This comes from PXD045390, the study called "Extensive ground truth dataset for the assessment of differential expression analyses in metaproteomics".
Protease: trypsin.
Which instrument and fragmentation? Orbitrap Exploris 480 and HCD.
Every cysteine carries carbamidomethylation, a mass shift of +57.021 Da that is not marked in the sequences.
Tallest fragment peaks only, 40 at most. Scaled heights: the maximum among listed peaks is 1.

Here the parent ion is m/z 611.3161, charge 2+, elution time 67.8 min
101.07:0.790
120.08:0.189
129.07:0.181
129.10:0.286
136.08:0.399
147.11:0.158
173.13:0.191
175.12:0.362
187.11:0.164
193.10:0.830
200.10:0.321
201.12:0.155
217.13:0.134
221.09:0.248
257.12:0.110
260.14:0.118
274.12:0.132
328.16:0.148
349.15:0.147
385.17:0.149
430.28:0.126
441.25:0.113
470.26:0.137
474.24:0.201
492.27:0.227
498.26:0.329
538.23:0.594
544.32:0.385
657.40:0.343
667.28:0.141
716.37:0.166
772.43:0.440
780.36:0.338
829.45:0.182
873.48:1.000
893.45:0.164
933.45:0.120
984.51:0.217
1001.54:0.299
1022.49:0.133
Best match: GYQTDINAALR
ID confidence: 99%
Modified residues: none; Theoretical neutral mass: 1220.6149 Da; Share of listed intensity explained: 55%; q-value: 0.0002; Precursor neutral mass: 1220.618 Da
Identified fragments: immonium Q at 101.07, immonium Y at 136.08, y1 at 175.12, a2 at 193.10, b2 at 221.09, internal-NAA at 257.12, b3 at 349.15, y4 at 430.28, y9-H2O++ at 492.27, y5 at 544.32, y6 at 657.40, y7 at 772.43, y8 at 873.48, y9-NH3 at 984.51, y9 at 1001.54